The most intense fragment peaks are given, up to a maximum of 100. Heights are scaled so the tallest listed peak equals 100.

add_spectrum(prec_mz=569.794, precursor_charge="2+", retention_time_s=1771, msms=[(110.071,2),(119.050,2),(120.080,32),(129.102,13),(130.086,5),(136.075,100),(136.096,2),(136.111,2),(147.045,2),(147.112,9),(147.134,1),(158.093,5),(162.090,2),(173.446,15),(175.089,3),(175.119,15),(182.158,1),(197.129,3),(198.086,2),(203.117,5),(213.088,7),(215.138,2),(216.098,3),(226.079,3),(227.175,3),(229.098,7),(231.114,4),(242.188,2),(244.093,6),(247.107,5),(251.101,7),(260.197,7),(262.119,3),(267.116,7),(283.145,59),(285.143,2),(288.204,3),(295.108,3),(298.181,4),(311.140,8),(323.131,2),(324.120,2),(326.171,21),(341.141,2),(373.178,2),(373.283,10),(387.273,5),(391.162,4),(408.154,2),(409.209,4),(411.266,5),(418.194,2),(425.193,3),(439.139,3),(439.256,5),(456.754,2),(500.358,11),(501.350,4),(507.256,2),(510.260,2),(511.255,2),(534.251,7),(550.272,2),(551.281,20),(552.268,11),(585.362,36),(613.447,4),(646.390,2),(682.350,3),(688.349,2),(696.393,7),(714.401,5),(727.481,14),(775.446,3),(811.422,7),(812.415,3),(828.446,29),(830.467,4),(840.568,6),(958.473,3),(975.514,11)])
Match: YFNEPDLLK [0.99]
Mods: none | Chemical formula: C54H79N11O16 | Monoisotopic mass: 1137.5706 Da | Matched intensity: 62% | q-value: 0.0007 | Source protein: Aspartyl/glutamyl-tRNA(Asn/Gln) amidotransferase subunit B (gatB, Q8R680) | Taxon: Fusobacterium nucleatum | Precursor neutral mass: 1137.573 Da | Order not fixed by the main ion series: P5-D6
What each peak is: y1 +K 147.112, y2 +L 260.197, y3 +L 373.283, y5 +PD 585.362, y6 +E 714.401, y7 +N 828.446, y8 +F 975.514, b2 +YF 311.140, y1-H2O 129.102, y1-NH3 130.086, y2-H2O 242.188, y6-H2O 696.393, y7-NH3 811.422, y8-NH3 958.473, b3-NH3 408.154, a2 283.145, int. PD 213.088, int. NE-CO 216.098, int. LL 227.175, int. NE 244.093, int. FN 262.119, int. PDL 326.171, int. FNE 391.162, int. PDLL 439.256, immonium F 120.080, immonium Y 136.075

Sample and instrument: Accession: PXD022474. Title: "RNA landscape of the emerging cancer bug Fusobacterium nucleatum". Biological source: Fusobacterium nucleatum subsp. nucleatum ATCC 23726. Experimental condition: strain: ATCC 23726. Protease: trypsin. Measured on Orbitrap Fusion (HCD).